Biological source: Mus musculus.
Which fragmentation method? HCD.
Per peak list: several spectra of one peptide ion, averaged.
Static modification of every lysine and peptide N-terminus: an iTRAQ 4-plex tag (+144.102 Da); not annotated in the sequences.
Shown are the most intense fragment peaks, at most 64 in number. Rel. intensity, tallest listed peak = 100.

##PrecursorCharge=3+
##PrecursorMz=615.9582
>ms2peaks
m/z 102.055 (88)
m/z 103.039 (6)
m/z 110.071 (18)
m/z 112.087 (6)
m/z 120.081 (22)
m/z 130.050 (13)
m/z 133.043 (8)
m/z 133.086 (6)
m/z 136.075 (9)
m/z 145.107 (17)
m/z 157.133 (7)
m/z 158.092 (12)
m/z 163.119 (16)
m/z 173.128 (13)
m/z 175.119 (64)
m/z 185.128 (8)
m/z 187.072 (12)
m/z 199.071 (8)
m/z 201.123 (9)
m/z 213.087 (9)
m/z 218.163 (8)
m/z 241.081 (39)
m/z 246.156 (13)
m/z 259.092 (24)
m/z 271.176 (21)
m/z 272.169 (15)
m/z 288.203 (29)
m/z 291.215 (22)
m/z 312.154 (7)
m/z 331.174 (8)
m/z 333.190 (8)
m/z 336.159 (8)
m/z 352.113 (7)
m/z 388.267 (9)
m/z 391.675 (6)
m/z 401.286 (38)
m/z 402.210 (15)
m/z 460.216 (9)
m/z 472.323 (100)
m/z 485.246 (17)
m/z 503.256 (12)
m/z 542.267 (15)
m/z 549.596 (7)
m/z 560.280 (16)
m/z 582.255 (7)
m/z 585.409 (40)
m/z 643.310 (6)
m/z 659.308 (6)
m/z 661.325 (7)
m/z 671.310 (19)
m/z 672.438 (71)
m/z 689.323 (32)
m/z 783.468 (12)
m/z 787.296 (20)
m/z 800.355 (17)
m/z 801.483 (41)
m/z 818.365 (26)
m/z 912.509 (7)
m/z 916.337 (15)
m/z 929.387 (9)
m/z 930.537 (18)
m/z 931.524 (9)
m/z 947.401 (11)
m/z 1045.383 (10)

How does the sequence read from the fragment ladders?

Neutral precursor mass: 1844.853 Da, from m/z 615.9582 at charge 3+.

y ladder, starting at 19.018 for water plus a proton, read from the C-terminus:
y1 175.119: +156.101 = R
y2 288.203: +113.084 = L/I
y3 401.286: +113.083 = L/I
y4 472.323: +71.037 = A
y5 585.409: +113.086 = L/I
y6 672.438: +87.029 = S
y7 801.483: +129.045 = E
MH+ minus the last y ion: 1044.38 = a stretch of undetermined residues

Stepping through the b ions from the N-terminus, beginning from a proton (1.007):
b1 246.156: +245.149 = T with the terminal +144.10
b2 333.190: +87.034 = S
b? 787.296: +454.106 = a stretch of undetermined residues
b? 916.337: +129.041 = E
b? 1045.383: +129.046 = E

Result: TS[454.106 Da]EEESLALLR, incomplete where a mass is shown. L is written for L/I.

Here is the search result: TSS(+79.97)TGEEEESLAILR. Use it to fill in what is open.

- S(+79.97)TGE: calculated 454.110, observed 454.106
Whole peptide: calculated 1844.853 Da, measured 1844.853.

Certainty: 85%
Other candidates: TSST(+79.97)GEEEESLAILR - 15%
Marked peaks (top candidate):
  102.06 immonium E
  112.09 immonium R-NH3
  145.11 whole tag
  157.13 internal-LA-CO
  158.09 y1-NH3
  173.13 internal-SL-CO
  175.12 y1
  185.13 internal-LA
  187.07 internal-GE
  201.12 internal-SL
  218.16 a1
  241.08 internal-EE-H2O
  246.16 b1
  259.09 internal-EE
  271.18 y2-NH3
  288.20 y2
  333.19 b2
  401.29 y3
  402.21 b3-H3PO4
  472.32 y4
  503.26 b4-H3PO4
  560.28 b5-H3PO4
  585.41 y5
  672.44 y6
  689.32 b6-H3PO4
  783.47 y7-H2O
  787.30 b6
  801.48 y7
  818.37 b7-H3PO4
  912.51 y8-H2O
  916.34 b7
  947.40 b8-H3PO4
  1045.38 b8